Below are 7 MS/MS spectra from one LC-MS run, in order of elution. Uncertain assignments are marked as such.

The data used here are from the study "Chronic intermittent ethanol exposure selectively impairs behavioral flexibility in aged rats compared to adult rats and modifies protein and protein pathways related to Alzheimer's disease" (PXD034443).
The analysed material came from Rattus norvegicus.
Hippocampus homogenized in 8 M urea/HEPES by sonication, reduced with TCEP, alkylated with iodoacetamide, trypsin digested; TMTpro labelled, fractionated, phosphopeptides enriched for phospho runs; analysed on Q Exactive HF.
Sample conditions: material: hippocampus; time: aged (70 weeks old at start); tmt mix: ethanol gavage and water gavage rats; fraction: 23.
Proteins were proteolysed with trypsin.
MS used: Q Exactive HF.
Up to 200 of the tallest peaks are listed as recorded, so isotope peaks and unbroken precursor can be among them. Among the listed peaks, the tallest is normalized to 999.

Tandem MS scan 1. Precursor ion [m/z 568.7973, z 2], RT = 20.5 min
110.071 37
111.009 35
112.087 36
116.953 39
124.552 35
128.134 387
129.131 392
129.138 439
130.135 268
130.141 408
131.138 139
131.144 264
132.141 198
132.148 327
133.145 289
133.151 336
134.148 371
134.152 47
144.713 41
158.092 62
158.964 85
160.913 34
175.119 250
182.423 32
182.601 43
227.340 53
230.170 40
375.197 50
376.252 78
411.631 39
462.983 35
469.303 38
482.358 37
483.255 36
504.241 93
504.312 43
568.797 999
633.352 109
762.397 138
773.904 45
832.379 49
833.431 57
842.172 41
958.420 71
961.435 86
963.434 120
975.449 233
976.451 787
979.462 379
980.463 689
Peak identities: {"175.119": "y1 +R", "375.197": "y3 +AE", "504.241": "y4 +E", "376.252": "b1 +(+304.21)-A", "504.312": "b2 +Q", "633.352": "b3 +E", "762.397": "b4 +E", "833.431": "b5 +A", "158.092": "y1-NH3", "568.797": "p²⁺", "112.087": "R-NH3 immonium", "128.134": "reporter ion", "129.131": "reporter ion", "129.138": "reporter ion", "130.135": "reporter ion", "130.141": "reporter ion", "131.138": "reporter ion", "131.144": "reporter ion", "132.141": "reporter ion", "132.148": "reporter ion", "133.145": "reporter ion", "133.151": "reporter ion", "134.148": "reporter ion", "134.152": "reporter ion"}
Proposed peptide: (+304.21)-AQEEAER
Estimated probability: 85%
Calculated monoisotopic mass: 1135.5794 Da
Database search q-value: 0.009
Residues the ladder does not order: none

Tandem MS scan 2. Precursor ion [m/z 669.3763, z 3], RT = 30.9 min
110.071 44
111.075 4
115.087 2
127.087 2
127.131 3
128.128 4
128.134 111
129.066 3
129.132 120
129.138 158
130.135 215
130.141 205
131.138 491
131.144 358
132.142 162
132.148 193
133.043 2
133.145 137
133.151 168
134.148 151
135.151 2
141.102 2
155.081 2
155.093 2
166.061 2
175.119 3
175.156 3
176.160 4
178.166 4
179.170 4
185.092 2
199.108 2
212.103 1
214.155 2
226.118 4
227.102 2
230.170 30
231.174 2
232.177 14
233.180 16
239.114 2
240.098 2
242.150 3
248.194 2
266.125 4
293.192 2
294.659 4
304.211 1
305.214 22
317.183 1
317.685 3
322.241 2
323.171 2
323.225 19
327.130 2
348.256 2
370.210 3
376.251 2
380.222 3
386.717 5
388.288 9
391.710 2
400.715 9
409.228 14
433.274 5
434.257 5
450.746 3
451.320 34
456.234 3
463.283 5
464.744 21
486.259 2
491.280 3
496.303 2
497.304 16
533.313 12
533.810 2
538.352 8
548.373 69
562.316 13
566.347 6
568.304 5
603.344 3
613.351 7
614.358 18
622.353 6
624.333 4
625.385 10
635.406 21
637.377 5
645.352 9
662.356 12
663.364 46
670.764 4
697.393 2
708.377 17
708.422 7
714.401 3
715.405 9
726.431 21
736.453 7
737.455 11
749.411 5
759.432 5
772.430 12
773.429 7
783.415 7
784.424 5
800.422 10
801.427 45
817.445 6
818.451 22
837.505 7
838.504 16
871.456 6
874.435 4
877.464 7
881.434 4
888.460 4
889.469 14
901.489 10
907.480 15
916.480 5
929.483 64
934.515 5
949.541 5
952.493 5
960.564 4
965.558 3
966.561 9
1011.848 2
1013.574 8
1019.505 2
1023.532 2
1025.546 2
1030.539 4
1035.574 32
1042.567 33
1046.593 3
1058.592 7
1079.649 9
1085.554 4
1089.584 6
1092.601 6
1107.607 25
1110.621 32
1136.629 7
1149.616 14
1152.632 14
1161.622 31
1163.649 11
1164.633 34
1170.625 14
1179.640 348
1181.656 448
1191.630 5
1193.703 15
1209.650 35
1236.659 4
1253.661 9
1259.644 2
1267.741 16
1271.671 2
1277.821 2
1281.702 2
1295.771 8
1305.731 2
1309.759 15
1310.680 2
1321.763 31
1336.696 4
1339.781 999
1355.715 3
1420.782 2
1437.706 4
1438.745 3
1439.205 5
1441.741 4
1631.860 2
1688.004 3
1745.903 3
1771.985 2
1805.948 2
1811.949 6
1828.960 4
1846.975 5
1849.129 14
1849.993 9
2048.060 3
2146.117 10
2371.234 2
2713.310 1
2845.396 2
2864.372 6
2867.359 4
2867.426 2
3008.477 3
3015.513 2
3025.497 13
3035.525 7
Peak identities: {"451.320": "y1 +K(+304.21)", "548.373": "y2 +P", "635.406": "y3 +S", "736.453": "y4 +T", "837.505": "y5 +T", "965.558": "y6 +Q", "434.257": "b1 +(+304.21)-E", "491.280": "b2 +G", "562.316": "b3 +A", "663.364": "b4 +T", "800.422": "b5 +H", "400.715": "b5²⁺", "464.744": "b6²⁺ +Q", "714.401": "y10-NH3²⁺", "645.352": "b4-H2O", "391.710": "b5-H2O²⁺", "456.234": "b6-NH3²⁺", "463.283": "a2", "772.430": "a5", "110.071": "H immonium", "305.214": "tag ion", "127.131": "reporter ion", "128.128": "reporter ion", "128.134": "reporter ion", "129.132": "reporter ion", "129.138": "reporter ion", "130.135": "reporter ion", "130.141": "reporter ion", "131.138": "reporter ion", "131.144": "reporter ion", "132.142": "reporter ion", "132.148": "reporter ion", "133.145": "reporter ion", "133.151": "reporter ion", "134.148": "reporter ion", "135.151": "reporter ion", "111.075": "H immonium+i", "773.429": "a5+i"}
Proposed peptide: (+304.21)-EGATHQLQTTSPK(+304.21)
Estimated probability: 90%
Calculated monoisotopic mass: 2005.1089 Da
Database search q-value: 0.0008
Residues the ladder does not order: none

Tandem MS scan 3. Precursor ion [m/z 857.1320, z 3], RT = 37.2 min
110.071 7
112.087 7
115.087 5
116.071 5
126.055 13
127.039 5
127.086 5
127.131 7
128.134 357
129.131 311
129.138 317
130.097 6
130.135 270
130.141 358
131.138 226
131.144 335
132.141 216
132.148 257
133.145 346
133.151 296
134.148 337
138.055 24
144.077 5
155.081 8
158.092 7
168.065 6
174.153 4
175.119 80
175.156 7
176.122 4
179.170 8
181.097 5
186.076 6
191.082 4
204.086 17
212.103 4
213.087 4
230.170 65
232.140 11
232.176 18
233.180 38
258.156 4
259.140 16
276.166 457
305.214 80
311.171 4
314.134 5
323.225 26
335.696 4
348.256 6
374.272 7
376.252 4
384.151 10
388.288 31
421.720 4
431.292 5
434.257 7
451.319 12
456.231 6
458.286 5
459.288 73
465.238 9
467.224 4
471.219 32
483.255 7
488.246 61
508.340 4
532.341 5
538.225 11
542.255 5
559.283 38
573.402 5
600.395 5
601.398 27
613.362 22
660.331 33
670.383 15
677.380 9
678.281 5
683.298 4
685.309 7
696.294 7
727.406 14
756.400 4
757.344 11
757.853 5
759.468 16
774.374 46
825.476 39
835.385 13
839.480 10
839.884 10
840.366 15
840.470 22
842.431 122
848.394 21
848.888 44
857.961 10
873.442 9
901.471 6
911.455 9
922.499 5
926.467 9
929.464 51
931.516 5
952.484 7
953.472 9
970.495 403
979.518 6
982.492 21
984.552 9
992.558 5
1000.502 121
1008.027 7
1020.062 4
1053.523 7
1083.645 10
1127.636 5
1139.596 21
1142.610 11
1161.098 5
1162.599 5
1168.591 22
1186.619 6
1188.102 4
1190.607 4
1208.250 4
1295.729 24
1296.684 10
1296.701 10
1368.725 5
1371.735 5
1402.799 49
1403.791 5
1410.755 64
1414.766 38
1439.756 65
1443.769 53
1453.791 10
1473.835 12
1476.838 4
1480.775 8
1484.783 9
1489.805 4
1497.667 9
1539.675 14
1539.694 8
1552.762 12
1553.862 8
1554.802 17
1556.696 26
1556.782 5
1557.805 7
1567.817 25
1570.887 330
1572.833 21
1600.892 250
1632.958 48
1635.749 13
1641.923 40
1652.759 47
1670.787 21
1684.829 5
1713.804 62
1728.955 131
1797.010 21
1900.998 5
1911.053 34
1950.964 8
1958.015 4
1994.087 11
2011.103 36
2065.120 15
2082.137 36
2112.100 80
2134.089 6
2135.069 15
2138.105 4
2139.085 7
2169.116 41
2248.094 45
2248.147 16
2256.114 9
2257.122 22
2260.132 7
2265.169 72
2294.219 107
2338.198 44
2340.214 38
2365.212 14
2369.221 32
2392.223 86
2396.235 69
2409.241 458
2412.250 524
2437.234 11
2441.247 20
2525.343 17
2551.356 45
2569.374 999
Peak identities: nothing assigned
Proposed peptide: unidentified

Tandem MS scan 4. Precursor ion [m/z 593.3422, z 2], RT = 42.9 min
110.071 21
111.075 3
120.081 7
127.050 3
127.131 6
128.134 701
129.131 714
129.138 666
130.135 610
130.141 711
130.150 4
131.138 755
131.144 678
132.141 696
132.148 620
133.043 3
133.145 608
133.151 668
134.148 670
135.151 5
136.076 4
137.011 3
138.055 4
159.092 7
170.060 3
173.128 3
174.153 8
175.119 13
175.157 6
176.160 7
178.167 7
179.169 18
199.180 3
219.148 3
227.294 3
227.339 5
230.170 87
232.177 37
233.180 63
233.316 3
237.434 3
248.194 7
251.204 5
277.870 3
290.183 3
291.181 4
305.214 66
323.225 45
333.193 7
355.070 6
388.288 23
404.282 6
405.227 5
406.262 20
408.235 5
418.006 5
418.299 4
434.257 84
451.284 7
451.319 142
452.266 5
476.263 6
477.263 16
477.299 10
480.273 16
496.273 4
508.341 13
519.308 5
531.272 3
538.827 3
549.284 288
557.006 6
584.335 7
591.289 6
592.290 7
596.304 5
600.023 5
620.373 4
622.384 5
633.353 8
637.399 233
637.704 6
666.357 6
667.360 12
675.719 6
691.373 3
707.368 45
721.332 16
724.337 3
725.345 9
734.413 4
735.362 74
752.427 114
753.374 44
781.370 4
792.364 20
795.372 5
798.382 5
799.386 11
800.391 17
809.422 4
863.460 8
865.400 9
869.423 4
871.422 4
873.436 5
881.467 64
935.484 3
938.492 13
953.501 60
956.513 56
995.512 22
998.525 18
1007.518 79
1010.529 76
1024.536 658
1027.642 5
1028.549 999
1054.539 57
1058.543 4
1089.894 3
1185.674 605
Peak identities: nothing assigned
Proposed peptide: none found

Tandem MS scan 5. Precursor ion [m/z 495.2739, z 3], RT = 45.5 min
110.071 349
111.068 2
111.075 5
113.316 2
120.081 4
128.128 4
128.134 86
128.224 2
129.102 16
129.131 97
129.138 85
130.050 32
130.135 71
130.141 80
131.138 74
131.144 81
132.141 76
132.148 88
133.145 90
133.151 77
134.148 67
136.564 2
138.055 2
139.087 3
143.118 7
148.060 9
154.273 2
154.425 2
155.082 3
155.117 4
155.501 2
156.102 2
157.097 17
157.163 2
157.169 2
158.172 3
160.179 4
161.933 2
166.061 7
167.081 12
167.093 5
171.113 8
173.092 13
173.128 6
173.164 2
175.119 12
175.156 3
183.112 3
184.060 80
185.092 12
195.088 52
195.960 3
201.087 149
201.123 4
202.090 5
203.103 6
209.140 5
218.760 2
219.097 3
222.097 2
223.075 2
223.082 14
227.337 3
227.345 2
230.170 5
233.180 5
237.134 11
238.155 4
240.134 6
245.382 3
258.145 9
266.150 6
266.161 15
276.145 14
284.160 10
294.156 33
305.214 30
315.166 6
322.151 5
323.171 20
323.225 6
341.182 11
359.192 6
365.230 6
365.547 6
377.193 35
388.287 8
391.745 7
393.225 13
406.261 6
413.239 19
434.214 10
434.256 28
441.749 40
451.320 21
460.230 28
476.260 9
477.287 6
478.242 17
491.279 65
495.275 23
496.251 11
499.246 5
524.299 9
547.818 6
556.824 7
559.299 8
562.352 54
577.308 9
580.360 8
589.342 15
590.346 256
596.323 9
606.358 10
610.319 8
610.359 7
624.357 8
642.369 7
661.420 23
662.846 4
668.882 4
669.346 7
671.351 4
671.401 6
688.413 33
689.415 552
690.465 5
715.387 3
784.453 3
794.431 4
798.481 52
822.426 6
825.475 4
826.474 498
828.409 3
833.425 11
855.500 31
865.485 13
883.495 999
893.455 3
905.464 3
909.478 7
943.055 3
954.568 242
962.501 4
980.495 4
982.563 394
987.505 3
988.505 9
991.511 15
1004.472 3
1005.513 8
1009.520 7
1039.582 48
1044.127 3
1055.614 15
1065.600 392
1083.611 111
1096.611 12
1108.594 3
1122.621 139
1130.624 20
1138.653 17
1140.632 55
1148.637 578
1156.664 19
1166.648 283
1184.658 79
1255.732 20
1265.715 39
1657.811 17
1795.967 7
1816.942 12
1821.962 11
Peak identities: nothing assigned
Proposed peptide: no peptide assigned

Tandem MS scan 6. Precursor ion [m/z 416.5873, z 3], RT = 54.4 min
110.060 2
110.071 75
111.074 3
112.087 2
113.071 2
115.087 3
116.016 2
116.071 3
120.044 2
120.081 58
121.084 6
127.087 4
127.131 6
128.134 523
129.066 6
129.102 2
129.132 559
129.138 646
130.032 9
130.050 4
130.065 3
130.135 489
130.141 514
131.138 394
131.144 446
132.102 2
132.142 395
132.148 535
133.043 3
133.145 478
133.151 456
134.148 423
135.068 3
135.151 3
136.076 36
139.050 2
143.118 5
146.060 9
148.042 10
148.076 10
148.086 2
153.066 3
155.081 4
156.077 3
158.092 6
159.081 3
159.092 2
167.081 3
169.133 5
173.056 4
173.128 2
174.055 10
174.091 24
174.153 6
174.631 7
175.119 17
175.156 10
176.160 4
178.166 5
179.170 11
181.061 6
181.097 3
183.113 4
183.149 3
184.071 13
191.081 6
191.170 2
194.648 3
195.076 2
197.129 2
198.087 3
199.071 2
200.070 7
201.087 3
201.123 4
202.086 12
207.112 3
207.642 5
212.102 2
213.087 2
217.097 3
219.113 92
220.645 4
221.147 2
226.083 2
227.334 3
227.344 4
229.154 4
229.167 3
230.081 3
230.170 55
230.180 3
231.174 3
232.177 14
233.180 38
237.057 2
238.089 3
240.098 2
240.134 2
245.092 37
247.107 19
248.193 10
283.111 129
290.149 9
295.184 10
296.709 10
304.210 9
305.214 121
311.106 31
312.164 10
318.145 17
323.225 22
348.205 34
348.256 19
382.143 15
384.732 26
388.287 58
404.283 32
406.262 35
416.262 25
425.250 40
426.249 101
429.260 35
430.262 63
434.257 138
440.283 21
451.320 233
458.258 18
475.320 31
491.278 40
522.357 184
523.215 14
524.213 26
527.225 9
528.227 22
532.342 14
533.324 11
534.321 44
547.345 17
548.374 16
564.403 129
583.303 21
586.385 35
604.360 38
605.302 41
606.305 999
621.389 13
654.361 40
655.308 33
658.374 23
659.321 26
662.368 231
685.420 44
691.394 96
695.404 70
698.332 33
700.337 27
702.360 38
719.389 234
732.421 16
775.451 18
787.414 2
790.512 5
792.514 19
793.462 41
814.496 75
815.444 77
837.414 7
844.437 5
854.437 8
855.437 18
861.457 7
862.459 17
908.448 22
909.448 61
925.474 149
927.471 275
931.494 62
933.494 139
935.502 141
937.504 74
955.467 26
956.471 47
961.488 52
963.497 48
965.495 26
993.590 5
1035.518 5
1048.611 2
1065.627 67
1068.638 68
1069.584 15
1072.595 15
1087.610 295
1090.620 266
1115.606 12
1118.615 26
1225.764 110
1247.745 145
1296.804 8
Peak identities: nothing assigned
Proposed peptide: unidentified

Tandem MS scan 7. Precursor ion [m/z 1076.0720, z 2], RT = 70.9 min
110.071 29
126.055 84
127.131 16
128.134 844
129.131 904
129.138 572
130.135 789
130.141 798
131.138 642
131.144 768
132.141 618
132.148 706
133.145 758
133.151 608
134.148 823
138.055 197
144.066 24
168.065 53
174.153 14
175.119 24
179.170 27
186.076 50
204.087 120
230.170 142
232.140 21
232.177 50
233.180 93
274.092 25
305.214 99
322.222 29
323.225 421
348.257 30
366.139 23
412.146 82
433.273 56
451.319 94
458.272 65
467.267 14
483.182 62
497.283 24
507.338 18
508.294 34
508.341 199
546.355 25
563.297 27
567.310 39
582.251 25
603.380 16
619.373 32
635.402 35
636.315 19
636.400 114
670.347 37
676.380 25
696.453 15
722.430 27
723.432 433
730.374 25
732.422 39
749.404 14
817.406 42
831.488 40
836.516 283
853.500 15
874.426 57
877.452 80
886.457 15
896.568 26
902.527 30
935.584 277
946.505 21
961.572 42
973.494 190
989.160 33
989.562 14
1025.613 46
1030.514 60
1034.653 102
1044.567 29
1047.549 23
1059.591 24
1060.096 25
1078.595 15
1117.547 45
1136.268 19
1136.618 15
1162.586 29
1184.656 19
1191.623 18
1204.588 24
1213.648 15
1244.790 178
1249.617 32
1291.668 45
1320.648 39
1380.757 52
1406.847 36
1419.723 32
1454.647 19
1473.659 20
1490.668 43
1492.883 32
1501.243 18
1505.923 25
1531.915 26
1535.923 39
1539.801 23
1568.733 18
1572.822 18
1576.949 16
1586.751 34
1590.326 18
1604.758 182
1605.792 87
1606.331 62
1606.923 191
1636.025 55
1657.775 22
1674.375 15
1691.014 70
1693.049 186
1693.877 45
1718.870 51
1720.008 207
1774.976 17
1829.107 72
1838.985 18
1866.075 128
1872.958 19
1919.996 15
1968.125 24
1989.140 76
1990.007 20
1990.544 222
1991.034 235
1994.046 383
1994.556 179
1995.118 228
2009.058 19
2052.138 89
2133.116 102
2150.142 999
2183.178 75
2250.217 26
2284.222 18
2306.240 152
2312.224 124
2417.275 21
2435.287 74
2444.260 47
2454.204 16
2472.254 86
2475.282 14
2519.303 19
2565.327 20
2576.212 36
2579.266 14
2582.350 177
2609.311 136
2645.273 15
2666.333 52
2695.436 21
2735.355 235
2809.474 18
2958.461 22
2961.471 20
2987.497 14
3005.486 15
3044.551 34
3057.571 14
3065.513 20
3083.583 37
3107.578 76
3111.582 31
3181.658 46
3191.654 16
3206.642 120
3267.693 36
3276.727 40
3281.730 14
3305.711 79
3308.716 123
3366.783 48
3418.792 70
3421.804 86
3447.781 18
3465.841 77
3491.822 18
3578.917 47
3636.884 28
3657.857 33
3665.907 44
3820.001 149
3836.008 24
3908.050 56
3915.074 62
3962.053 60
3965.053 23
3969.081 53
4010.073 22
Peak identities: {"175.119": "y1 +R", "458.272": "y4 +PSV", "1162.586": "y11", "1249.617": "y12 +S", "1320.648": "y13 +A", "1419.723": "y14 +V", "1605.792": "y16 +GE", "1718.870": "y17 +L", "433.273": "b1 +(+304.21)-Q", "546.355": "b2 +L", "603.380": "b3 +G", "732.422": "b4 +E", "831.488": "b5 +V", "902.527": "b6 +A", "989.562": "b7 +S", "1136.618": "b8 +F", "1693.877": "b14", "305.214": "tag ion", "127.131": "reporter ion", "128.134": "reporter ion", "129.131": "reporter ion", "129.138": "reporter ion", "130.135": "reporter ion", "130.141": "reporter ion", "131.138": "reporter ion", "131.144": "reporter ion", "132.141": "reporter ion", "132.148": "reporter ion", "133.145": "reporter ion", "133.151": "reporter ion", "134.148": "reporter ion"}
Proposed peptide: (+304.21)-QLGEVASFGGSNIEPSVR
Estimated probability: 90%
Calculated monoisotopic mass: 2150.1292 Da
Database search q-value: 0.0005
Residues the ladder does not order: G9-E14, P15-V17